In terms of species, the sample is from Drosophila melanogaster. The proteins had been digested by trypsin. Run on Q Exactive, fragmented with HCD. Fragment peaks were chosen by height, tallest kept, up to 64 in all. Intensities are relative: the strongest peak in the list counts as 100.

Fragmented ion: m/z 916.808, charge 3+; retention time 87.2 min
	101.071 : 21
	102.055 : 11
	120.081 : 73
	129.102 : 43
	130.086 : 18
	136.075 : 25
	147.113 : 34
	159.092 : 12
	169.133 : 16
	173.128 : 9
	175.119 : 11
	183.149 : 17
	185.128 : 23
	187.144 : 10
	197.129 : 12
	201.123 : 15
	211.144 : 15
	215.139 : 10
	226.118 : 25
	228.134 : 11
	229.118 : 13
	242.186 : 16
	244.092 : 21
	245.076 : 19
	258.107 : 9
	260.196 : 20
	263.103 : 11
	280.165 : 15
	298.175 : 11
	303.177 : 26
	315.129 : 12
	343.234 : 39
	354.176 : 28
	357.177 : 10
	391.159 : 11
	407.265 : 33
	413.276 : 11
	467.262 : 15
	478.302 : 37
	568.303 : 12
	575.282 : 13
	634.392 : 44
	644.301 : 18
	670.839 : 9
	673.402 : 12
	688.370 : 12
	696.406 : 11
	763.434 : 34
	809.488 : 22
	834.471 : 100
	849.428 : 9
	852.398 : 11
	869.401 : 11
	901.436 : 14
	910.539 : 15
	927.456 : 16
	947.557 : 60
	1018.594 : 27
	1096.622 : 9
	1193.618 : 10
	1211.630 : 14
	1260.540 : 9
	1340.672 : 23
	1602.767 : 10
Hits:
#1 KLTPQQLTGEDEFDQAIAEGVAFIK, 0.99
PTMs: none
Intensity explained: 75%
Cleavages seen: 17 of 24
Species: Drosophila melanogaster
Measured neutral mass: 2747.402 Da
Annotated peaks:
  101.071 imm. Q
  102.055 imm. E
  120.081 imm. F
  129.102 y1-H2O
  130.086 y1-NH3
  147.113 y1
  185.128 int(AI)
  187.144 int(LT-CO)
  197.129 int(LT-H2O)
  215.139 int(LT)
  226.118 int(PQ)
  228.134 int(GVA)
  242.186 b2
  244.092 int(DQ)
  245.076 int(ED)
  258.107 int(AEG)
  260.196 y2
  263.103 int(FD)
  315.129 int(DQA)
  343.234 b3
  354.176 int(PQQ)
  357.177 int(AEGV)
  391.159 int(FDQ)
  407.265 y3
  467.262 int(PQQL)
  478.302 y4
  634.392 y6
  670.839 b12^2+
  696.406 b6
  763.434 y7
  809.488 b7
  834.471 y8
  901.436 b16^2+
  910.539 b8
  947.557 y9
  1018.594 y10
  1193.618 b11-H2O
  1211.630 b11
  1340.672 b12
  1602.767 b14